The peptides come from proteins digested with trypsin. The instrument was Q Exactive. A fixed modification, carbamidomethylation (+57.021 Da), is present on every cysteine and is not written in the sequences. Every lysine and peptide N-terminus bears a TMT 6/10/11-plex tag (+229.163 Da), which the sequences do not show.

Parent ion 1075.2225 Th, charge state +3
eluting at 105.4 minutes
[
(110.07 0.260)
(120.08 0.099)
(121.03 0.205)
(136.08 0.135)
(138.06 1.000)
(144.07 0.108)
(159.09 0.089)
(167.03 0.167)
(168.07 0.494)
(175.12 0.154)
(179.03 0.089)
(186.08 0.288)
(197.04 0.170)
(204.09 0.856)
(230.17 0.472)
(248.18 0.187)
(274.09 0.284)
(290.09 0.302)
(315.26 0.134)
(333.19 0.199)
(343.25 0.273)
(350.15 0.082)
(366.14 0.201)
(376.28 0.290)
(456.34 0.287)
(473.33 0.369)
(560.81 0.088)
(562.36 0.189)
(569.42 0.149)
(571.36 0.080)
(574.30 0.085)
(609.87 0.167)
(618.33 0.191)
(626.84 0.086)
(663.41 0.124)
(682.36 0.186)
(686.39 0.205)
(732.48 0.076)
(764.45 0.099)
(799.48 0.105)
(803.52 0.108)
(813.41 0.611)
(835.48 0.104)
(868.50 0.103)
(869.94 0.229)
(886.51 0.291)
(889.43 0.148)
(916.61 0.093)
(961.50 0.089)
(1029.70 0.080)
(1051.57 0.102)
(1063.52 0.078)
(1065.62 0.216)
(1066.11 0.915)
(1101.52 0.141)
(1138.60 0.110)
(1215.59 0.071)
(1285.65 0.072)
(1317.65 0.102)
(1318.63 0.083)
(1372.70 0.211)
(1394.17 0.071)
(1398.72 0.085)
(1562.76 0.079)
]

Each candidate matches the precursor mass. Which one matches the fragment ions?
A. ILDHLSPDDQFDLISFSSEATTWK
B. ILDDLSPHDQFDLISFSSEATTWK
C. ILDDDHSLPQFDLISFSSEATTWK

ILDDLSPHDQFDLISFSSEATTWK, option B. How many b and y ions match? 17 for A, 19 for B and 17 for C.

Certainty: firm, 99%
Fragment ions: 110.07 is immonium H | 120.08 is immonium F | 159.09 is immonium W | 230.17 is whole tag | 315.26 is a1 | 343.25 is b1 | 350.15 is internal-PHD | 376.28 is y1 | 456.34 is b2 | 560.81 is b8(2+) | 562.36 is y2 | 571.36 is b3 | 618.33 is b9(2+) | 663.41 is y3 | 682.36 is b10(2+) | 686.39 is b4 | 764.45 is y4 | 799.48 is b5 | 813.41 is b12(2+) | 835.48 is y5 | 868.50 is b6-18 | 869.94 is b13(2+) | 886.51 is b6 | 961.50 is b15-17(2+) | 1051.57 is y7 | 1138.60 is y8 | 1318.63 is y21-17(2+) | 1372.70 is y10